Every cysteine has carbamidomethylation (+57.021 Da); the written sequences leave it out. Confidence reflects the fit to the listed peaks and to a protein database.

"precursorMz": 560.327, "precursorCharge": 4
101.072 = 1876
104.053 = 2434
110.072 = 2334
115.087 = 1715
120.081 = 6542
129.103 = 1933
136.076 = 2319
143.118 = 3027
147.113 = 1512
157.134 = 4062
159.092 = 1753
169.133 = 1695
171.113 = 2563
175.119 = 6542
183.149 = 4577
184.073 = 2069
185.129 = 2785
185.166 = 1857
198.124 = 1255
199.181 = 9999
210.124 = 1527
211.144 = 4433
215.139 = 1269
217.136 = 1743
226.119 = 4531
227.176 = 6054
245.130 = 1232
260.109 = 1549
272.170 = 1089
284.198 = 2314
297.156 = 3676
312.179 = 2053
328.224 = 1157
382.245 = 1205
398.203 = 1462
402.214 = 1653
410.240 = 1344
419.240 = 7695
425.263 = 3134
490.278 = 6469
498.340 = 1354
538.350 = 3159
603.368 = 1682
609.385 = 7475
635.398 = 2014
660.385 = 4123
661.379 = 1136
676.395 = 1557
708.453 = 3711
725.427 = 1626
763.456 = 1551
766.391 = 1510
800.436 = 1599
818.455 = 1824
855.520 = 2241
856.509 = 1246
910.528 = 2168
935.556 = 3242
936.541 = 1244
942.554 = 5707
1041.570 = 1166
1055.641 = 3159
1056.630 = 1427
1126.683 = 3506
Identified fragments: 175.119 y1 +R; 419.240 y3 +PF; 210.124 y3^2; 490.278 y4 +A; 603.368 y5 +L; 660.385 y6 +G; 818.455 y8 +GT; 211.144 b2 +LP; 725.427 b7; 935.556 b9 +PL; 910.528 b19^2; 402.214 y3-17; 800.436 y8-18; 183.149 a2; 260.109 internal MAG; 104.053 immonium M; 120.081 immonium F
Top hit: LPVKDTAPLIMAGLGTGLAPFR
Match confidence: 90%
Other candidates: none
Calculated mass: 2237.2606 Da
Share of listed intensity explained: 34%
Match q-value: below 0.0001
Protein: assimilatory sulfite reductase (NADPH) (cys-2, Q7RZE3)
Location: 872-893
Taxon: Neurospora crassa
Neutral mass: 2237.279 Da
Order taken from the database: L1-P2, V3-A7, P8-L9, I10-L14, G15-T16, P20-F21

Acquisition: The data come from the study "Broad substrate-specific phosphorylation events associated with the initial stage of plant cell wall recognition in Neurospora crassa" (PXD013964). The biological source of the sample is Neurospora crassa. Experimental condition: strain: FGSC 2489; genotype: wild type; medium: Vogel's salts, pre-grown on 2% sucrose; treatment: D-galacturonic acid + L-rhamnose; dose: 1 mM each; time: 2 minute. The digesting enzyme was trypsin. The experiment used Q Exactive as its mass spectrometer.